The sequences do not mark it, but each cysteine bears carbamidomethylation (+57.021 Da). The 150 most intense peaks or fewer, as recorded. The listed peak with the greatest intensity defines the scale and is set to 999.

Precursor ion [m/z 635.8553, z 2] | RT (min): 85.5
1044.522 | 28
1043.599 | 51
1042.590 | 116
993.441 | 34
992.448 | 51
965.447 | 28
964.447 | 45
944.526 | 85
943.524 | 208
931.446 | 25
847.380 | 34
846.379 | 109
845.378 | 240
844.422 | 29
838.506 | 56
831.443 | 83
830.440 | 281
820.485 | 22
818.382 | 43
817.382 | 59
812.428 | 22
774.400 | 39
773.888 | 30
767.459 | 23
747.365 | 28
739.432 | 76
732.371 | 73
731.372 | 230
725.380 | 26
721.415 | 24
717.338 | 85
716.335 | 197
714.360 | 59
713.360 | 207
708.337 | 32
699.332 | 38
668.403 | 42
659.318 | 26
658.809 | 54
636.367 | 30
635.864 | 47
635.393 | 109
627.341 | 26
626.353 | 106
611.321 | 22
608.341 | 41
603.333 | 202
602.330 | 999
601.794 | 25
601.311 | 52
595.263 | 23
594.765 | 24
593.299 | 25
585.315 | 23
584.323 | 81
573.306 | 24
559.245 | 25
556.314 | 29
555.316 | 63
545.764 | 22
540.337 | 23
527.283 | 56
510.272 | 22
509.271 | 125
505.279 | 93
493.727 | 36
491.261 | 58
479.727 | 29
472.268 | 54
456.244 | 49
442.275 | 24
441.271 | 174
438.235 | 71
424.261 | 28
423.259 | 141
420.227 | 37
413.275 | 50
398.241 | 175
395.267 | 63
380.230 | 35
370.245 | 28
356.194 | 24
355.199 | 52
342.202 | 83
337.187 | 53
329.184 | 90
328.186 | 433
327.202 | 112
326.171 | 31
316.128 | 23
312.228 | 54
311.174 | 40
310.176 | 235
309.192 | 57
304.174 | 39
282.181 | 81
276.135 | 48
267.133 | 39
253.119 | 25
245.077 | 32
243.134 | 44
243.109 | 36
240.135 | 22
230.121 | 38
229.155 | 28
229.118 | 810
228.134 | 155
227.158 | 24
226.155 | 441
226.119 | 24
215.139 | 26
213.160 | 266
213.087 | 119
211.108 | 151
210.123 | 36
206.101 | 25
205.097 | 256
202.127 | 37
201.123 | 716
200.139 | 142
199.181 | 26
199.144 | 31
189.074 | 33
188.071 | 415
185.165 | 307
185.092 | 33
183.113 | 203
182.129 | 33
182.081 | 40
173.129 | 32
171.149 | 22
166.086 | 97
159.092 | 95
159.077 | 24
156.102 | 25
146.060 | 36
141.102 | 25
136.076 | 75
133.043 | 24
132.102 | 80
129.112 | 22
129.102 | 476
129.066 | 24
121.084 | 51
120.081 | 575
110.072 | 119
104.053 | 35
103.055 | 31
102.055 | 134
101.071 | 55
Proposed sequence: Q(deam)VVLVEPKTAW - 99%
PTMs: deamidation on Q1
Bonds covered: 8 of 10
Assigned peaks: 102.06 a1 | 159.09 imm(W) | 171.15 int VV-28 | 185.17 int VL-28 | 199.14 int VV | 201.12 a2 | 202.13 a2 iso1 | 205.10 y1 | 206.10 y1 iso1 | 211.11 b2-18 | 213.16 int VL | 226.16 int PK | 227.16 int PK iso1 | 229.12 b2 | 230.12 b2 iso1 | 276.14 y2 | 309.19 int PKT-18 | 310.18 b3-18 | 312.23 int VVL | 326.17 int VEP | 327.20 int PKT | 328.19 b3 | 337.19 int EPK-18 | 342.20 int LVE | 355.20 int EPK | 398.24 int PKTA | 413.28 a4 | 423.26 b4-18 | 424.26 b4-18 iso1 | 441.27 b4 | 442.28 b4 iso1 | 456.24 int EPKT | 472.27 y8^2+ | 505.28 y4 | 540.34 b5 | 584.32 y5-18 | 602.33 y5 | 603.33 y5 iso1 | 627.34 parent-17^2+ | 713.36 y6-18 | 714.36 y6-18 iso1 | 731.37 y6 | 732.37 y6 iso1 | 812.43 y7-18 | 830.44 y7 | 831.44 y7 iso1 | 943.52 y8 | 944.53 y8 iso1 | 1042.59 y9 | 1043.60 y9 iso1

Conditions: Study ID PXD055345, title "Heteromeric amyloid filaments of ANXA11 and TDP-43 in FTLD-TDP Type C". Derived from Homo sapiens. Sample details: material: prefrontal cortex, sarkosyl-insoluble filament extract; clinical group: FTLD-TDP type C; extract: sarkosyl-insoluble, chymotrypsin digest; fraction: 3. The digestion used chymotrypsin. The instrument in this experiment was Q Exactive Plus; ions were fragmented by HCD.